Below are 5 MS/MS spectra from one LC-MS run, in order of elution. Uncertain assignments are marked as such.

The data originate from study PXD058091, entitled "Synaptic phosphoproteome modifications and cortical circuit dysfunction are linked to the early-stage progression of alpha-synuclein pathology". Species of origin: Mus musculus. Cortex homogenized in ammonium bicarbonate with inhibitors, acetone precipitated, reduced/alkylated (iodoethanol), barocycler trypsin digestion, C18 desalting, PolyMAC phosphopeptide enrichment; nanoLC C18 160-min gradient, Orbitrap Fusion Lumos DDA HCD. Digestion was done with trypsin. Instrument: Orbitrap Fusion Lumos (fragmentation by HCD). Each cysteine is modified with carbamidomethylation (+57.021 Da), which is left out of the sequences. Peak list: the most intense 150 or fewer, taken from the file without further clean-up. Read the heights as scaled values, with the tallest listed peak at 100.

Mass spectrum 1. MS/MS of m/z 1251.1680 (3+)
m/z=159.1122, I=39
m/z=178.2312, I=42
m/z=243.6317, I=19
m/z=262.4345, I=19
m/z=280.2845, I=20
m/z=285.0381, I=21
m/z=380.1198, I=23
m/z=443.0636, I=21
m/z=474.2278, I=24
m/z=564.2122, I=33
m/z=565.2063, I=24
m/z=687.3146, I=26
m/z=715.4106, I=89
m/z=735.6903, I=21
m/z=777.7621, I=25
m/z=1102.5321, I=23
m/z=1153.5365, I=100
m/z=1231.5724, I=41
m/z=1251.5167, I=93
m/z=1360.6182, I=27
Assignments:
715.41	y7
1102.53	y10 +EEE
1231.57	y11 +E
1360.62	y12 +E
Putative peptide: S[+79.9663]VSETSEDKKDEESDEEEEEEEEEEPLGATTR
Posterior probability: 20%
Other contenders: SVS[+79.9663]ETSEDKKDEESDEEEEEEEEEEPLGATTR (10%); SVSETS[+79.9663]EDKKDEESDEEEEEEEEEEPLGATTR (10%); SVSETSEDKKDEES[+79.9663]DEEEEEEEEEEPLGATTR (10%)
Too few site-determining ions to place the modification firmly.

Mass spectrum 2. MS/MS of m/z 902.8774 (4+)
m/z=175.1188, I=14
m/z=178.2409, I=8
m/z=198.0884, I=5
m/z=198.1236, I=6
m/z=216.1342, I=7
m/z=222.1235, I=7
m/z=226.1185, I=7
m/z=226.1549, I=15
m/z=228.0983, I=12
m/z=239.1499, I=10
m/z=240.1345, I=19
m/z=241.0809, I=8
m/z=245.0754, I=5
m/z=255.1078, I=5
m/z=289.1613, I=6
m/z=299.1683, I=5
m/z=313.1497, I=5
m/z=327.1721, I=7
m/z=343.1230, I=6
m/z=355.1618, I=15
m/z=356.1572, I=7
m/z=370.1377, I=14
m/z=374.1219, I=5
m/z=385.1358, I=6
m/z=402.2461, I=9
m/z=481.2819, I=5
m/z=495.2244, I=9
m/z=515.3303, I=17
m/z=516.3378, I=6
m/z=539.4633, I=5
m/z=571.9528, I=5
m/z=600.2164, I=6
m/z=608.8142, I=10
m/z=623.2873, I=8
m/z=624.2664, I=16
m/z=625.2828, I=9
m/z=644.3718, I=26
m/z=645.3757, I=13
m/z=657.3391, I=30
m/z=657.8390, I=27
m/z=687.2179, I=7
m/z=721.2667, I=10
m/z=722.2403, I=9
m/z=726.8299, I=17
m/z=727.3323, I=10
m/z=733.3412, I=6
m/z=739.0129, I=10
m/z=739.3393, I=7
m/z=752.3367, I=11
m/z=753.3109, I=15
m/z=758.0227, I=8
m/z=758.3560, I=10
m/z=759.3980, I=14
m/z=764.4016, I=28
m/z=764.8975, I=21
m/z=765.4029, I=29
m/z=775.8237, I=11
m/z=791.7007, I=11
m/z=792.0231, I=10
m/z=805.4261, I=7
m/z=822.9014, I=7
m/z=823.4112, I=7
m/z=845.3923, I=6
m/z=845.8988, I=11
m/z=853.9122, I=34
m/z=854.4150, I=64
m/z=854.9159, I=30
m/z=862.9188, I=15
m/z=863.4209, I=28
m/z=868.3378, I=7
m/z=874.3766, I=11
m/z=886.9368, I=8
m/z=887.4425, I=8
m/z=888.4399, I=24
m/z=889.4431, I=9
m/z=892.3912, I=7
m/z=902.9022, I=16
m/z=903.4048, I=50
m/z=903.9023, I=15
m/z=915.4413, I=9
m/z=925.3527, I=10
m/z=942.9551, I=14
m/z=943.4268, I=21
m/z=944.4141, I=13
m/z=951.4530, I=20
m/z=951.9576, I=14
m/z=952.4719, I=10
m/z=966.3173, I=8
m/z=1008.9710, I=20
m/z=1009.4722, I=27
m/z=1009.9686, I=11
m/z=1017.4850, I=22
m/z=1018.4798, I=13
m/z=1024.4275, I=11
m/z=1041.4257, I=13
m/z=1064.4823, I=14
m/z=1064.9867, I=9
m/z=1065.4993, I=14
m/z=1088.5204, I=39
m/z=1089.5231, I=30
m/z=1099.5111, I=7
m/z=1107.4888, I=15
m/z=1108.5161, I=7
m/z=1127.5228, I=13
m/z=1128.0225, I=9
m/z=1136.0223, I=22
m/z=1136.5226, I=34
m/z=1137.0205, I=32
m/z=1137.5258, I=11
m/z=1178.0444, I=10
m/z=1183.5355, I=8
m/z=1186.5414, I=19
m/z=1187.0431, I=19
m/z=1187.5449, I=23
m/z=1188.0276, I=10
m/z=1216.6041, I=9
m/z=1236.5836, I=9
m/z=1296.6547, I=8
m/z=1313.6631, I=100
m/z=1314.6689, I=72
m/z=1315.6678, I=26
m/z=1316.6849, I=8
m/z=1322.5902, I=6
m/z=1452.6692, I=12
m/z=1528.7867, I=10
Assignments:
175.12	y1 +R
289.16	y2 +N
402.25	y3 +L
515.33	y4 +I
644.37	y5 +E
759.40	y6 +D
888.44	y7 +E
1017.49	y8 +E
1088.52	y9 +A
1216.60	y10 +K
608.81	y10^2+
1313.66	y11 +P
657.34	y11^2+
1528.79	y13 +SK
886.94	y15^2+ +ED
951.45	y16^2+ +E
1008.97	y17^2+ +D
370.14	b6^2+
1064.48	y18-NH3^2+
1136.02	y20-H3PO4^2+
1186.54	y21-H3PO4^2+
239.15	b2-H2O
240.13	b2-NH3
722.24	b6-NH3
966.32	b8-NH3
374.12	int. EED
516.34	y4 isotope
645.38	y5 isotope
657.84	y11^2+ isotope
887.44	y15^2+ isotope
889.44	y7 isotope
951.96	y16^2+ isotope
1009.47	y17^2+ isotope
1009.97	y17^2+ 2nd isotope
1018.48	y8 isotope
1064.99	y18-NH3^2+ isotope
1089.52	y9 isotope
1136.52	y20-H3PO4^2+ isotope
1137.02	y20-H3PO4^2+ 2nd isotope
1137.53	y20-H3PO4^2+ 3rd isotope
1187.04	y21-H3PO4^2+ isotope
1187.54	y21-H3PO4^2+ 2nd isotope
1314.67	y11 isotope
1315.67	y11 2nd isotope
Putative peptide: QKS[+79.9663]DAEEDGVTGS[+79.9663]QDEEDSKPKAEEDEILNR
Posterior probability: 90%
Other contenders: QKS[+79.9663]DAEEDGVT[+79.9663]GSQDEEDSKPKAEEDEILNR (10%)
Too few site-determining ions to place the modification firmly.
Precursor mass error: +2.2 ppm
Intensity explained: 48%
Taxon: Mus musculus

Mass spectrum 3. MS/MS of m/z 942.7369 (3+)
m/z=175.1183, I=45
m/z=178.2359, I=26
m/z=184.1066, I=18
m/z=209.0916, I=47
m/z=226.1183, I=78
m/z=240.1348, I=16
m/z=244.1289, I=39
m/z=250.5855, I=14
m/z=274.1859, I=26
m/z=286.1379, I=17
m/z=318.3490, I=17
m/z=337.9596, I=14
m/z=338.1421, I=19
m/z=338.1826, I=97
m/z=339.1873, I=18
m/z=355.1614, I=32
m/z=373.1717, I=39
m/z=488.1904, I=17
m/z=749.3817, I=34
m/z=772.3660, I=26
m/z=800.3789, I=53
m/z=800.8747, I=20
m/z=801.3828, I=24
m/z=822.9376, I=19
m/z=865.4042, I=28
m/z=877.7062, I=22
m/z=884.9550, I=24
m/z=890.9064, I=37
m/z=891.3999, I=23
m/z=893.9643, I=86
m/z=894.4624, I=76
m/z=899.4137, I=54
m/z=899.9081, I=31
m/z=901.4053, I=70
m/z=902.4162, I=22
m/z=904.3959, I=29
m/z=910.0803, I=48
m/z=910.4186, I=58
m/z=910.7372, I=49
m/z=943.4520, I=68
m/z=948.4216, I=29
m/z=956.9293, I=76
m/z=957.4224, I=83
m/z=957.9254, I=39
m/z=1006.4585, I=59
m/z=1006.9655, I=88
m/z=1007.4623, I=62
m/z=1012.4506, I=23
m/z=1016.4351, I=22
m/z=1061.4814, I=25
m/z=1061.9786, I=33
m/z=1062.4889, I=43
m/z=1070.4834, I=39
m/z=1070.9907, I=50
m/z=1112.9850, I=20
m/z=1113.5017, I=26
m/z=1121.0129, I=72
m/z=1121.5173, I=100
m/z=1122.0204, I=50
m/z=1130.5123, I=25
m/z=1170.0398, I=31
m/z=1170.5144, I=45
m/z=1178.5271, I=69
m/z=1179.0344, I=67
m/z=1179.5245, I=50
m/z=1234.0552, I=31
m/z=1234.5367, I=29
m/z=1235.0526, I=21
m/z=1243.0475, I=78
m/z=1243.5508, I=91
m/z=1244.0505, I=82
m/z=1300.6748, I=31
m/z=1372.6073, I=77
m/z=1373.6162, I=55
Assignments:
175.12	y1 +R
338.18	y2 +Y
772.37	y6
901.41	y7 +E
1016.44	y8 +D
1372.61	y11 +PMK
800.38	y13^2+ +AR
948.42	y15^2+ +S[+79.9663]E
904.40	y22^3+
244.13	b2 +DK
373.17	b3 +E
488.19	b4 +D
899.41	y15-H3PO4^2+
956.93	y16-H3PO4^2+
1006.46	y17-H3PO4^2+
1070.48	y18-H3PO4^2+
1121.01	y19-H3PO4^2+
1178.53	y20-H3PO4^2+
1243.05	y21-H3PO4^2+
226.12	b2-H2O
355.16	b3-H2O
910.08	p-H3PO4^3+
339.19	y2 isotope
800.87	y13^2+ isotope
801.38	y13^2+ 2nd isotope
899.91	y15-H3PO4^2+ isotope
902.42	y7 isotope
910.42	p-H3PO4^3+ isotope
957.42	y16-H3PO4^2+ isotope
957.93	y16-H3PO4^2+ 2nd isotope
1006.97	y17-H3PO4^2+ isotope
1007.46	y17-H3PO4^2+ 2nd isotope
1070.99	y18-H3PO4^2+ isotope
1121.52	y19-H3PO4^2+ isotope
1122.02	y19-H3PO4^2+ 2nd isotope
1179.03	y20-H3PO4^2+ isotope
1243.55	y21-H3PO4^2+ isotope
1244.05	y21-H3PO4^2+ 2nd isotope
1373.62	y11 isotope
Putative peptide: DKEDTQVDS[+79.9663]EARPMKDETFGEYR
Posterior probability: 99%
Other contenders: -
Precursor mass error: +1.3 ppm
Intensity explained: 65%
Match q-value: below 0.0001
Taxon: Mus musculus

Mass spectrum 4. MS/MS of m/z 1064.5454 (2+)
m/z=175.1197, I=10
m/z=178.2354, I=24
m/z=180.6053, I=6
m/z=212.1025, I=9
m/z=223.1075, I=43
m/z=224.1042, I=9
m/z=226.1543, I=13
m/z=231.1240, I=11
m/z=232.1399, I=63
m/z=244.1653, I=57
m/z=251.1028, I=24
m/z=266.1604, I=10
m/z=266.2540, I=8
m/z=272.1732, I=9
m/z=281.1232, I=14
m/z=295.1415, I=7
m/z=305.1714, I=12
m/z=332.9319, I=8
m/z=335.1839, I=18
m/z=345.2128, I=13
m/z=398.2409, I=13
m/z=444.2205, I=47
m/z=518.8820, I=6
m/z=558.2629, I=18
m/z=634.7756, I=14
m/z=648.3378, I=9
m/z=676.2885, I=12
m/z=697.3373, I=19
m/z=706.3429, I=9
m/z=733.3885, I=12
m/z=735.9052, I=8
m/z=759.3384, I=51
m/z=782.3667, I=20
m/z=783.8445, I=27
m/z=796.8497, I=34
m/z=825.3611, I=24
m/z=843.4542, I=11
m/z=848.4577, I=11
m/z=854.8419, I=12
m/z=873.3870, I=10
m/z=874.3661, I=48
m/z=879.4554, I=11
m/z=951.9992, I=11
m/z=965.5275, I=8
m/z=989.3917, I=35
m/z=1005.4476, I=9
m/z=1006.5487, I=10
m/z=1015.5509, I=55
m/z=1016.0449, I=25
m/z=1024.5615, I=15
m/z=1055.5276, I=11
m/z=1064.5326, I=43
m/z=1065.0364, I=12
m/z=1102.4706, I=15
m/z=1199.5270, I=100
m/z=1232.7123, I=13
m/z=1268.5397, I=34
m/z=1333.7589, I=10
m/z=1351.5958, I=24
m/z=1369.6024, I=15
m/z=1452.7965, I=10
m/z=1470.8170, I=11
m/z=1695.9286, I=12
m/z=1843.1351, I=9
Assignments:
244.17	y2 +PK
345.21	y3 +T
1232.71	y12
1333.76	y13 +T
1470.82	y14 +H
735.91	y14^2+
1695.93	y16 +PQ
848.46	y16^2+
266.16	b2 +KH
706.34	b12^2+
226.15	y2-H2O
398.24	y4-H2O
1452.80	y14-H2O
335.18	b3-H3PO4
697.34	b12-H2O^2+
843.45	b16-H3PO4^2+
1015.55	p-H3PO4^2+
1055.53	p-H2O^2+
1016.04	p-H3PO4^2+ isotope
Putative peptide: KHS[+79.9663]PQHTTTLSLSTLATPK
Posterior probability: 90%
Other contenders: -
Precursor mass error: +1.7 ppm
Intensity explained: 26%
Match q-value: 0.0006
Taxon: Mus musculus

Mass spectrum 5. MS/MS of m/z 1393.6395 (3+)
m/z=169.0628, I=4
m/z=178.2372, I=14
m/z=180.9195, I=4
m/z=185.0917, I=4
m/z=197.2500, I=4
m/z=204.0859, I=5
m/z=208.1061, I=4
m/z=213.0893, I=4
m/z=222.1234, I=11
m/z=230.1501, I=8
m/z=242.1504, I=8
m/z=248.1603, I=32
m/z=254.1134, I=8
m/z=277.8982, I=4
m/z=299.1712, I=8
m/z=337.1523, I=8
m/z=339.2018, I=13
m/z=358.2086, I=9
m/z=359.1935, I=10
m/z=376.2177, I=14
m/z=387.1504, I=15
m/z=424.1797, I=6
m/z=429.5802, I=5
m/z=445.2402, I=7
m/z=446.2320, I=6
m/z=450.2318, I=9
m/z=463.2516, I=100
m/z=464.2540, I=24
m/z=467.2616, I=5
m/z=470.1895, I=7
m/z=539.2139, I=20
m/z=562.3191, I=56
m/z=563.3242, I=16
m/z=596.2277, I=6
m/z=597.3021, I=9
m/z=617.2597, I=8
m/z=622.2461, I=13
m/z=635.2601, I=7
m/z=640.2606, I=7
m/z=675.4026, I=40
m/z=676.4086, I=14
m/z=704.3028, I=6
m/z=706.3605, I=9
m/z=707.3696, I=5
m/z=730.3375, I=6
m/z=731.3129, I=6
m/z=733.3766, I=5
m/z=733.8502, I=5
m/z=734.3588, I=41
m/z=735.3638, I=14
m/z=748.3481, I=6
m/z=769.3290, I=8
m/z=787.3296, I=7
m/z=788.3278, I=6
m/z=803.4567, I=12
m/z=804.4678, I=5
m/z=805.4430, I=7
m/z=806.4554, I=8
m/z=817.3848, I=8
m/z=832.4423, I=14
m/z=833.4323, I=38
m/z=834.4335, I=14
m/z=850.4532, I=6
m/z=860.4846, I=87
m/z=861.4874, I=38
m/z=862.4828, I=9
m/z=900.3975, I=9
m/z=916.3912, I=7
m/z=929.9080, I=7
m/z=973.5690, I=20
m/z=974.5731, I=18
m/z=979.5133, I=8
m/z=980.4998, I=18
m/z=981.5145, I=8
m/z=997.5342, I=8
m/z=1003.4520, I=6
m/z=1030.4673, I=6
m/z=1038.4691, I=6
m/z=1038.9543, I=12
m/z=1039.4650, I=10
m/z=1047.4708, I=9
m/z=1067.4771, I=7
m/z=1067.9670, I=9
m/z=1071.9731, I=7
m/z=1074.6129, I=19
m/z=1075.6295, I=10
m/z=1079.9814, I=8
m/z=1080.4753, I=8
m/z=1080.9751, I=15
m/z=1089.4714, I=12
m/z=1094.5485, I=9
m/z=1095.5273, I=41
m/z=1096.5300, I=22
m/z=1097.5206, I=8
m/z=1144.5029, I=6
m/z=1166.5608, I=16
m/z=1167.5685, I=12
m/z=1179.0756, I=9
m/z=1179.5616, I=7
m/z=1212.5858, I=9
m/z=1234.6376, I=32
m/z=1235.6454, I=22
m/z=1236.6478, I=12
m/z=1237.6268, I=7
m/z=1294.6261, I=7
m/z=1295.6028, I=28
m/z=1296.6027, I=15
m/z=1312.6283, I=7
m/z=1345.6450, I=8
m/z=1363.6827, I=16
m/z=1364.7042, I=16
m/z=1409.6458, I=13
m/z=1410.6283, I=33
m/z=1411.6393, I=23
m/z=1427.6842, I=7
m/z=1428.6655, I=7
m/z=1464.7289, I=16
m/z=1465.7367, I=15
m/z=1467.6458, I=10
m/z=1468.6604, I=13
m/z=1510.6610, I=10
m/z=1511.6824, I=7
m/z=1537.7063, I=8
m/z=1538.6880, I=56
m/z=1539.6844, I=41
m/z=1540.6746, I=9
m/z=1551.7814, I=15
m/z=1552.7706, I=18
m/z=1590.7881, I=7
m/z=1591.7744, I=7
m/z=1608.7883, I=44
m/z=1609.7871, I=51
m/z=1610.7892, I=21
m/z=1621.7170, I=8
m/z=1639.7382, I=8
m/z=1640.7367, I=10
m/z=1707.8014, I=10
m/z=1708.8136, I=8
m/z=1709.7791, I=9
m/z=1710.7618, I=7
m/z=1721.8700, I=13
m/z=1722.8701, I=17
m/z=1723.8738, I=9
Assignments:
248.16	y2 +TK
376.22	y3 +Q
463.25	y4 +S
562.32	y5 +V
675.40	y6 +I
803.46	y7 +Q
860.48	y8 +G
973.57	y9 +L
1074.61	y10 +T
1234.64	y11 +C
1363.68	y12 +E
1464.73	y13 +T
1551.78	y14 +S
1608.79	y15 +G
1721.87	y16 +L
339.20	b3 +QPL
467.26	b4 +Q
850.45	b7 +FHV
997.53	b8 +F
1312.63	b11 +DAE
230.15	y2-H2O
358.21	y3-H2O
359.19	y3-NH3
445.24	y4-H2O
446.23	y4-NH3
1590.79	y15-H2O
208.11	b2-H2O
450.23	b4-NH3
597.30	b5-NH3
733.38	b6-H2O
734.36	b6-NH3
832.44	b7-H2O
833.43	b7-NH3
979.51	b8-H2O
980.50	b8-NH3
1094.55	b9-H2O
1095.53	b9-NH3
1166.56	b10-NH3
1294.63	b11-H2O
1295.60	b11-NH3
1409.65	b12-H2O
1410.63	b12-NH3
1467.65	b13-NH3
733.85	b13-H2O^2+
1537.71	b14-H2O
1538.69	b14-NH3
1639.74	b15-NH3
1038.95	b19-H2O^2+
185.09	int. PS
242.15	int. LQ
299.17	int. LGQ
387.15	int. PSSD
464.25	y4 isotope
563.32	y5 isotope
676.41	y6 isotope
735.36	b6-NH3 isotope
834.43	b7-NH3 isotope
861.49	y8 isotope
974.57	y9 isotope
1039.47	b19-H2O^2+ isotope
1096.53	b9-NH3 isotope
1167.57	b10-NH3 isotope
1235.65	y11 isotope
1236.65	y11 2nd isotope
1296.60	b11-NH3 isotope
1411.64	b12-NH3 isotope
1465.74	y13 isotope
1468.66	b13-NH3 isotope
1539.68	b14-NH3 isotope
1540.67	b14-NH3 2nd isotope
1609.79	y15 isotope
1610.79	y15 2nd isotope
1640.74	b15-NH3 isotope
1722.87	y16 isotope
1723.87	y16 2nd isotope
Putative peptide: QPLQFHVFDAEDGATS[+79.9663]PSSDTFLGSTECTLGQIVSQTK
Posterior probability: 70%
Other contenders: QPLQFHVFDAEDGATSPS[+79.9663]SDTFLGSTECTLGQIVSQTK (10%); QPLQFHVFDAEDGAT[+79.9663]SPSSDTFLGSTECTLGQIVSQTK (5%); QPLQFHVFDAEDGATSPSS[+79.9663]DTFLGSTECTLGQIVSQTK (5%)
Too few site-determining ions to place the modification firmly.
Taxon: Mus musculus